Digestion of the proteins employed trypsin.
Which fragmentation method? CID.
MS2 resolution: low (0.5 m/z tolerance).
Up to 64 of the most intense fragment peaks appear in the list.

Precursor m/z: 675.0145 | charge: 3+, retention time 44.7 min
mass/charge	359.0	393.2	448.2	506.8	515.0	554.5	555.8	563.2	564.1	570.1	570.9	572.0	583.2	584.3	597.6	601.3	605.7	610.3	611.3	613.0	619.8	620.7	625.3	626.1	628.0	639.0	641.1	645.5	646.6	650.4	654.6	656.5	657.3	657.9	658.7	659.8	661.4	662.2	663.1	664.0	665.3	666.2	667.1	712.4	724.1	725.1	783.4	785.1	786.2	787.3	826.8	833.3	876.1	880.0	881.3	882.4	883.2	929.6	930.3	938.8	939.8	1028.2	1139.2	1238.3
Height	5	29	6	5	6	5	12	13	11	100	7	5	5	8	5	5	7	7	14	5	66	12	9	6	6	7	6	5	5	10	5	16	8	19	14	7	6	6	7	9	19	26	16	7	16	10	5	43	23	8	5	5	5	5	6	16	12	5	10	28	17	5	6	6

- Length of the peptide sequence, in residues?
  A total of 19 residues.

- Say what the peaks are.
  359.0 y3 +VLK | 601.3 y5 +NQ | 785.1 y7 +PS | 393.2 y7^2 | 650.4 y12^2 | 724.1 b7 | 555.8 b11^2 | 1238.3 b12 +Q | 619.8 b12^2 | 882.4 b17^2 | 938.8 b18^2 +L | 563.2 y10-18^2 | 930.3 b18-17^2 or b18-18^2 | 786.2 y7+i

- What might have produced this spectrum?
  THAVMAIGVDDQPSNQVLK
Confidence: 99%